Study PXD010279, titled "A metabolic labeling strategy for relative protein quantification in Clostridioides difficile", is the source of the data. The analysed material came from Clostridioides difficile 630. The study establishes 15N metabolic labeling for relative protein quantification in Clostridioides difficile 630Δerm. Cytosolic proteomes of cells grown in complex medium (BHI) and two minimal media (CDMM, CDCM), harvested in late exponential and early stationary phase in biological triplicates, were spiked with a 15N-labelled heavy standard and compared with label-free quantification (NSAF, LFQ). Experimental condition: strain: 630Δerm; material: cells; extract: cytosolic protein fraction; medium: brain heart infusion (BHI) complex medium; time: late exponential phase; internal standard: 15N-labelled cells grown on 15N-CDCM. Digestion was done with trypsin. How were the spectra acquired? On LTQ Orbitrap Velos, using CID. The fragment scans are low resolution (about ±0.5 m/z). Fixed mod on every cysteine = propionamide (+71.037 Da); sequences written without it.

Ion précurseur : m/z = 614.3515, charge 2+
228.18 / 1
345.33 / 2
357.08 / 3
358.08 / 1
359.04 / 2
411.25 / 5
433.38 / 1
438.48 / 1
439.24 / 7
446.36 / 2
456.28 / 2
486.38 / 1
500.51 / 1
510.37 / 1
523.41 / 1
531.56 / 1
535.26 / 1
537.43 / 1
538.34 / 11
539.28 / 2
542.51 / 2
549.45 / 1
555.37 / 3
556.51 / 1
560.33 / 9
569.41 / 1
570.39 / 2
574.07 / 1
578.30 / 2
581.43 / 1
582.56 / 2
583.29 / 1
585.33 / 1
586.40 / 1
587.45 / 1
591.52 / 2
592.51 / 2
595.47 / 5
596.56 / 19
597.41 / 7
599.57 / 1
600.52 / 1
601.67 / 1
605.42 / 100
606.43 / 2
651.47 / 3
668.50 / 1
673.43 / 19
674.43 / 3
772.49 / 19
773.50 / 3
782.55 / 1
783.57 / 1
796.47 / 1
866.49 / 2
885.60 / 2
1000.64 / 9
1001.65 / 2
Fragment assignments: [(446.36, "y4"), (560.33, "y5 +N"), (673.43, "y6 +I"), (772.49, "y7 +V"), (885.60, "y8 +I"), (1000.64, "y9 +D"), (555.37, "b5"), (439.24, "b4-NH3"), (538.34, "b5-NH3"), (651.47, "b6-NH3"), (605.42, "parent-H2O++"), (539.28, "b5-NH3 13C"), (556.51, "b5 13C"), (674.43, "y6 13C"), (773.50, "y7 13C"), (1001.65, "y9 13C")]
Candidates:
1. QVDIVINTPTK, probability 99%
Elemental formula: C54H94N14O18
Calculated mass: 1226.6871 Da
Error: +1.1 ppm
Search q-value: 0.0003
Observed mass: 1226.688 Da
Order not fixed by the main ion series: Q1-V2, T8-K11